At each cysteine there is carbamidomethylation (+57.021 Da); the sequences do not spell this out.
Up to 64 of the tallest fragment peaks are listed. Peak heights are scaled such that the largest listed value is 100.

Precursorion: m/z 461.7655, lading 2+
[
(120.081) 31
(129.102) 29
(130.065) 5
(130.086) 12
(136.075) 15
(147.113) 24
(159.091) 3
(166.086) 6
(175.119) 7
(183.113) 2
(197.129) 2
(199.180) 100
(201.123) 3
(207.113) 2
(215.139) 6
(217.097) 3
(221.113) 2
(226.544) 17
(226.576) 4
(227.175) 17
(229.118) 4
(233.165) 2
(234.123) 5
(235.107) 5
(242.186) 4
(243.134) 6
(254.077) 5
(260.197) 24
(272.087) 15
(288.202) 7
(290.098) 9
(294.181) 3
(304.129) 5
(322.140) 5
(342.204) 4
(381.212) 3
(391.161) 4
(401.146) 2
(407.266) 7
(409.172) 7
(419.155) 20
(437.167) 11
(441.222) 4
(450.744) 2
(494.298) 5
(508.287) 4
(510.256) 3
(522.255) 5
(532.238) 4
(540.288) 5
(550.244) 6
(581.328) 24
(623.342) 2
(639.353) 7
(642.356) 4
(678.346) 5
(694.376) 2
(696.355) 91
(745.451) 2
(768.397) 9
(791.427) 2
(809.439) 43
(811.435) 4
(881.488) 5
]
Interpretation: LLDSSFLK [50%]; LLDSSFIK [50%]
Neutral mass: 921.516 Da
Peak labels under the best match:
Imm-F 120.081
y1-H2O 129.102
y1-NH3 130.086
y1 147.113
a2 199.180
int. LD-CO 201.123
int. SF-CO 207.113
int. SF-H2O 217.097
b2 227.175
int. LD 229.118
int. SF 235.107
y2-H2O 242.186
y2 260.197
int. DSS-H2O 272.087
int. DSS 290.098
int. SSF-H2O 304.129
int. SSF 322.140
b3 342.204
y3 407.266
int. DSSF 437.167
y4 494.298
y5 581.328
y6-H2O 678.346
y6 696.355
y7-H2O 791.427
y7 809.439

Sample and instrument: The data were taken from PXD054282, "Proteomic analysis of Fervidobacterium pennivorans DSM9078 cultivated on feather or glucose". The sample was taken from Fervidobacterium pennivorans DSM 9078. Sample conditions: strain: DSM 9078; genome: CP003260. Peptides were produced with trypsin as the protease. Measured on Orbitrap Exploris 480.